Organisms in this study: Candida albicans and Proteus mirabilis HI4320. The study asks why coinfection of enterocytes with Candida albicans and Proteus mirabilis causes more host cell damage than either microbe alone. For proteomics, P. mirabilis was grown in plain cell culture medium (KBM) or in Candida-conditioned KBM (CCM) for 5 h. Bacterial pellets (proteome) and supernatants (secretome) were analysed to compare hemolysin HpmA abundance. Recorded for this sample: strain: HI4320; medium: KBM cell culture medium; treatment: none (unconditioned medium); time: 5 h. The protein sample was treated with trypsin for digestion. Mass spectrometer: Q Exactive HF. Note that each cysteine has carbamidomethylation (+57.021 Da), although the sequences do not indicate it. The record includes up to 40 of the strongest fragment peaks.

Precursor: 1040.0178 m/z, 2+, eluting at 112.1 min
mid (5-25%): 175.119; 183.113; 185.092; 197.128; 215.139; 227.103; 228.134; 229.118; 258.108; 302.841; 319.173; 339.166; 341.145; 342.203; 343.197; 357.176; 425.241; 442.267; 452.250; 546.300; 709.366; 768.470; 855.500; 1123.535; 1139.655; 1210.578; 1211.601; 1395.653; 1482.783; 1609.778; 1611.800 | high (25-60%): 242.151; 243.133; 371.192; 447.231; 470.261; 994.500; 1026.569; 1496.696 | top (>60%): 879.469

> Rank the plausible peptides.
GAIEVITGQSEN(+0.98)GLYVQGSR, 0.99

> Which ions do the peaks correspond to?
175.119: y1 | 319.173: y3 | 447.231: y4 | 546.300: y5 | 709.366: y6 | 879.469: y8 | 994.500: y9 | 1123.535: y10 | 1210.578: y11 | 1395.653: y13 | 1496.696: y14 | 1609.778: y15 | 242.151: b3 | 371.192: b4 | 470.261: b5 | 452.250: b5-H2O | 343.197: a4 | 442.267: a5 | 197.128: int(IT-H2O) | 215.139: int(IT) | 228.134: int(VQ) | 229.118: int(EV) | 243.133: int(IE) | 342.203: int(IEV)

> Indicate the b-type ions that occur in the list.
b3, b4 and b5.

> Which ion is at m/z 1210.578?
Peak m/z 1210.578 -> y11: the last 11 residues (SENGLYVQGSR), charge 1+.

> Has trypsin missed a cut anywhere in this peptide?
No.